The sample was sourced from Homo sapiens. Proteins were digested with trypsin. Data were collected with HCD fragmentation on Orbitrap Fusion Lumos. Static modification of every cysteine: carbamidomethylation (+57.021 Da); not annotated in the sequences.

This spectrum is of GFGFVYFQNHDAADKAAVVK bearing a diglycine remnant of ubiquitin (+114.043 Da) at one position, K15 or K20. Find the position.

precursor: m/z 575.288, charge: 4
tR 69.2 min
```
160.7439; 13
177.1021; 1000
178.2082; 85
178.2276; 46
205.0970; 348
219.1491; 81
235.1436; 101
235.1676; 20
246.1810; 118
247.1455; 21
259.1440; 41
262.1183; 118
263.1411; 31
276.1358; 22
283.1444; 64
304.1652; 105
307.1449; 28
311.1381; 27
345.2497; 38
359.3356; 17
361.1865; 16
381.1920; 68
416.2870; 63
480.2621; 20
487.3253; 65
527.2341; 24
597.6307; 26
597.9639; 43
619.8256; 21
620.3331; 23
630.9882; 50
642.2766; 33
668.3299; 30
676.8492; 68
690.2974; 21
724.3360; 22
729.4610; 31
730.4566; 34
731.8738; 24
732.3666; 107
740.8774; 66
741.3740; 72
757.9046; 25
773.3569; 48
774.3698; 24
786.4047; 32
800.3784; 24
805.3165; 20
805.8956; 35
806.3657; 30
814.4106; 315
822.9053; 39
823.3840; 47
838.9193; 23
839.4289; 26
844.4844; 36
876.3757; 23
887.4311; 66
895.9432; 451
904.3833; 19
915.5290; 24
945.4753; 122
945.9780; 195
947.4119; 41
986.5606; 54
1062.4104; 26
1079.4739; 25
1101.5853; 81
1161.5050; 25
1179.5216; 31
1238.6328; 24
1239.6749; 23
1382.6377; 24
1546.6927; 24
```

There is a fit between y(2) at 246.1810, y(4) at 416.2870 and y(5) at 487.3253 and K15, and none between y(2) at 246.1810, y(4) at 416.2870 and y(5) at 487.3253 and K20. The modification is placed on K15, which gives GFGFVYFQNHDAADK[+114.0429]AAVVK.

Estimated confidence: 99%
Fragment annotation:
177.1021 a(2)
205.0970 b(2)
219.1491 internal-FV-CO
235.1436 internal-VY-CO
246.1810 y(2)
247.1455 internal-FV
262.1183 b(3)
263.1411 internal-VY
276.1358 internal-FQ
283.1444 internal-YF-CO
304.1652 internal-GFV
311.1381 internal-YF
345.2497 y(3)
416.2870 y(4)
487.3253 y(5)
527.2341 internal-FQNH
597.6307 y(15)^3
597.9639 y(15)^3 isotope
619.8256 y(11)^2
620.3331 y(11)^2 isotope
668.3299 y(12)-NH3^2
676.8492 y(12)^2
729.4610 y(6)
731.8738 y(13)-H2O^2
732.3666 y(13)-NH3^2
740.8774 y(13)^2
741.3740 y(13)^2 isotope
800.3784 b(7)-H2O
805.8956 y(14)-NH3^2
814.4106 y(14)^2
844.4844 y(7)
887.4311 y(15)-NH3^2
895.9432 y(15)^2
915.5290 y(8)
945.4753 y(16)^2
945.9780 y(16)^2 isotope
986.5606 y(9)
1101.5853 y(10)